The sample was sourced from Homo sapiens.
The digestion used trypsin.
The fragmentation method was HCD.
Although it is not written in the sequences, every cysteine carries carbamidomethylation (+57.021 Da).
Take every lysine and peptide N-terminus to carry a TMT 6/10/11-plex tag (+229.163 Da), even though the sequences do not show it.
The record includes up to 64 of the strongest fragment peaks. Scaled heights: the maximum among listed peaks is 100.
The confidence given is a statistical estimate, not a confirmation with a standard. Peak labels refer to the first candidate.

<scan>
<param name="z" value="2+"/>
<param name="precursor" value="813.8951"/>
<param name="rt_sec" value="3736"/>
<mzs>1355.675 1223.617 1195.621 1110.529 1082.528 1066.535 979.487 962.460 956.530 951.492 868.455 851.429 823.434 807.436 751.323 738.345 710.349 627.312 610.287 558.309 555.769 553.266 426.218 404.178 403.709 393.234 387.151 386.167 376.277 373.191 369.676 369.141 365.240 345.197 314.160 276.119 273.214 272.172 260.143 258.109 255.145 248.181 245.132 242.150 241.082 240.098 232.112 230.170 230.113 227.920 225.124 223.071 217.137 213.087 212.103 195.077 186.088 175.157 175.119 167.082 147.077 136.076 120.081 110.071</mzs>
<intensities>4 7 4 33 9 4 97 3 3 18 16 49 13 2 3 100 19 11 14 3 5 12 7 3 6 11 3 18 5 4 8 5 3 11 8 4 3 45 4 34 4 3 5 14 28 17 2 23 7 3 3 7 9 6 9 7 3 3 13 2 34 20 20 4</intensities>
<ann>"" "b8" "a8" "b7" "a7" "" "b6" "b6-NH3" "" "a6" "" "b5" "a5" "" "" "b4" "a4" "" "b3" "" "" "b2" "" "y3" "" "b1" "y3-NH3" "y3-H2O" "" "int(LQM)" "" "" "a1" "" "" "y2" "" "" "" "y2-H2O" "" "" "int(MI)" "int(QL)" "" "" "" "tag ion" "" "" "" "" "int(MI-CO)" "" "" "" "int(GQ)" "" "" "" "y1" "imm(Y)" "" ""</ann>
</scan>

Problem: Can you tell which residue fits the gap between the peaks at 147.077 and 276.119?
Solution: The residue matching the gap of 129.042 is glutamate (E), residue mass 129.043.

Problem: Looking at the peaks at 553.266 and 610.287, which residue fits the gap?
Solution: They sit 57.021 apart, and that matches glycine (G) (residue mass 57.021).

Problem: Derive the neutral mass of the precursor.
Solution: The neutral mass is 1625.776 Da, from (m/z − 1.00728) × 2.

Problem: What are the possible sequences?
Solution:
1) YCGQLQMIQEQ: 0.99